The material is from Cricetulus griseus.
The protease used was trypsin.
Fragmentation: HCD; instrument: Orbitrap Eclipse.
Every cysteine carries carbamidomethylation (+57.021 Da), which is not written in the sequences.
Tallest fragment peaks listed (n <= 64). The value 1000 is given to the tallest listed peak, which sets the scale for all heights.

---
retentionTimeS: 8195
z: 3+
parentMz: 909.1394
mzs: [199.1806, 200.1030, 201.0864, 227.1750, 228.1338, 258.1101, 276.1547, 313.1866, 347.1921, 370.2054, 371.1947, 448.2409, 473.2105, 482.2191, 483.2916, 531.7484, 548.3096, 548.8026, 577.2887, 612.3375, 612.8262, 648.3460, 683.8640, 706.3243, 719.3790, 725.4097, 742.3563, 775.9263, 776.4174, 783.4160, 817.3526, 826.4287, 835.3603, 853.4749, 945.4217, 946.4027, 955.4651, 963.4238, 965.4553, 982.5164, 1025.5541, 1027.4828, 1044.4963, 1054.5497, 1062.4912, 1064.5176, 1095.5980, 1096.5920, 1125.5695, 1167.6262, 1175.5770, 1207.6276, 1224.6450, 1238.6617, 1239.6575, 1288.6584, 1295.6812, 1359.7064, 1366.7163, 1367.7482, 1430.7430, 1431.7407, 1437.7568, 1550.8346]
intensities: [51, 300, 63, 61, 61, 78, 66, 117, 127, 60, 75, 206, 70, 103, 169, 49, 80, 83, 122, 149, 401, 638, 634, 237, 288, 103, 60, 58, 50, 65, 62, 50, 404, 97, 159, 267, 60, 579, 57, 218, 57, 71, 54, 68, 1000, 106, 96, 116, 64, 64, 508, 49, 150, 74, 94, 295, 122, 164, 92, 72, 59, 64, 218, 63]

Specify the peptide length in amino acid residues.
Its length is 25 residues.

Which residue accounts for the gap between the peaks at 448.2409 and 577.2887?
Subtraction gives 129.0478, which matches the residue mass of glutamate (E) (129.0426).

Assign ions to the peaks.
276.1547 y2 +EK, 347.1921 y3 +A, 448.2409 y4 +T, 577.2887 y5 +E, 706.3243 y6 +E, 835.3603 y7 +E, 963.4238 y8 +Q, 482.2191 y8++, 1062.4912 y9 +V, 531.7484 y9++, 1175.5770 y10 +L, 1288.6584 y11 +L, 1359.7064 y12 +A, 1430.7430 y13 +A, 200.1030 b2 +AQ, 313.1866 b3 +L, 370.2054 b4 +G, 483.2916 b5 +L, 612.3375 b6 +E, 725.4097 b7 +L, 853.4749 b8 +Q, 982.5164 b9 +E, 1095.5980 b10 +L, 1224.6450 b11 +E, 1295.6812 b12 +A, 1366.7163 b13 +A, 1437.7568 b14 +A, 1550.8346 b15 +L, 817.3526 y7-H2O, 945.4217 y8-H2O, 946.4027 y8-NH3, 473.2105 y8-H2O++, 1207.6276 b11-NH3, 199.1806 internal LL-CO, 201.0864 internal EA, 227.1750 internal LL, 228.1338 internal VQ, 258.1101 internal QE, 371.1947 internal ELQ, 1096.5920 b10 isotope, 1431.7407 y13 isotope

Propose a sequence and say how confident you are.
1. AQLGLELQELEAAALLVQEEETAEK - 99%

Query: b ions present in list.
b2, b3, b4, b5, b6, b7, b8, b9, b10, b11, b12, b13, b14 and b15.

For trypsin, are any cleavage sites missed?
Zero missed sites.

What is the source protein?
Protein SHQ1 homolog (Shq1, G3GS48), residues 415 to 439.